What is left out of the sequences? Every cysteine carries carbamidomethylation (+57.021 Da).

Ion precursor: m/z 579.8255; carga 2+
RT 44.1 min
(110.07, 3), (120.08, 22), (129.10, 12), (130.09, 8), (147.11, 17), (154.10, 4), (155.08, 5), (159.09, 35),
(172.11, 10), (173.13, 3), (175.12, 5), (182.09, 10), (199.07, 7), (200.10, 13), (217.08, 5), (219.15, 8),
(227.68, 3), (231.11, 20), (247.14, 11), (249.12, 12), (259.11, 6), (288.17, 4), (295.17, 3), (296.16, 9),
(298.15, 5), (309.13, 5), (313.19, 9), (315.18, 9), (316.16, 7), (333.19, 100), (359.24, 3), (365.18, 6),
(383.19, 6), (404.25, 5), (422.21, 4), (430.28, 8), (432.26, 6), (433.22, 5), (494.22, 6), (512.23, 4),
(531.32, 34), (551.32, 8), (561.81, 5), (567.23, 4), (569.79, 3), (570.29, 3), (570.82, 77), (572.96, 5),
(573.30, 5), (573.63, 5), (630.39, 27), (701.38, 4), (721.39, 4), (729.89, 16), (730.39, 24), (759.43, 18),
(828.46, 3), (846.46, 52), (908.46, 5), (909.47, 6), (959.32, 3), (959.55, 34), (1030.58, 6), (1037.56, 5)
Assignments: [(175.12, "y1 +R"), (359.24, "y3 +AL"), (430.28, "y4 +A"), (531.32, "y5 +T"), (630.39, "y6 +V"), (759.43, "y7 +E"), (846.46, "y8 +S"), (959.55, "y9 +L"), (1030.58, "y10 +A"), (200.10, "b2 +QA"), (313.19, "b3 +L"), (828.46, "y8-H2O"), (182.09, "b2-H2O"), (295.17, "b3-H2O"), (296.16, "b3-NH3"), (383.19, "b4-NH3"), (512.23, "b5-NH3"), (172.11, "a2"), (570.82, "p-H2O^2"), (199.07, "int. SE-H2O"), (217.08, "int. SE")]
Suggested sequence: QALSEVTAALR, high
Elemental formula: C49H87N15O17
Mass error: -3.4 ppm
Intensity explained: 44%
Cleavages seen: 9 of 10
Protein: Stromal interaction molecule 1 (STIM1, Q13586)
Location: 414-424
Residues the ladder does not order: A9-L10

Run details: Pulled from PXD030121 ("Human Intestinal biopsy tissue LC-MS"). Sample species: Homo sapiens. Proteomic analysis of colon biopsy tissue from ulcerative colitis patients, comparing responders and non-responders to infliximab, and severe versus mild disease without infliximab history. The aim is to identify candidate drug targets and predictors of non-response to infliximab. Conditions of this sample: material: colon biopsy tissue; clinical group: severe ulcerative colitis; treatment: none (no infliximab history). Digestion enzyme: trypsin. Data were collected with HCD fragmentation on Orbitrap Exploris 480.